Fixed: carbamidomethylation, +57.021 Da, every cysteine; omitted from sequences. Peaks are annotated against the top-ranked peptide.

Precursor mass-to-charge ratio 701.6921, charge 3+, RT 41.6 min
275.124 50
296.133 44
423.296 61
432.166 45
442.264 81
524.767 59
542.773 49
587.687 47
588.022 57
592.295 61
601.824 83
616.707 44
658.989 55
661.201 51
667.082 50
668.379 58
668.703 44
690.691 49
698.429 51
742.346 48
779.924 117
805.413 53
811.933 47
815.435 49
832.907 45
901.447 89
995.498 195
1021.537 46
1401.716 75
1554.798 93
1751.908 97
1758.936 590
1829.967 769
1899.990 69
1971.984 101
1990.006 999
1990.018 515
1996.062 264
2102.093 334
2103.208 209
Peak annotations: b9++ 524.767, y9++ 601.824, y5 698.429, y12++ 779.924, y13++ 815.435, b14-NH3++ 832.907, b8 901.447, y16++ 995.498, y14 1758.936, y15 1829.967, y16-H2O 1971.984, y16 1990.006
What it could be:
1) ICAEAEKVFNQDLYFKK (prob. 99%)
Modified residues: only the fixed ones
Chemical formula: C96H147N23O28S
Calculated mass: 2102.0507 Da
Mass error: +1.8 ppm
Matched intensity: 54%
Backbone bonds with an ion: 8 of 16
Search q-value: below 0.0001
Observed mass: 2102.054 Da
Order not fixed by the main ion series: E6-V8, N10-D12, L13-K17

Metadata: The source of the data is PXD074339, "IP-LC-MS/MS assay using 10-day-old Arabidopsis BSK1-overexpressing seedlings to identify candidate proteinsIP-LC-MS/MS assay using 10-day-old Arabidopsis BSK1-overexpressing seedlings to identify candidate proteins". The sample derives from Arabidopsis thaliana. Protease used: trypsin. Acquisition: CID on timsTOF Pro.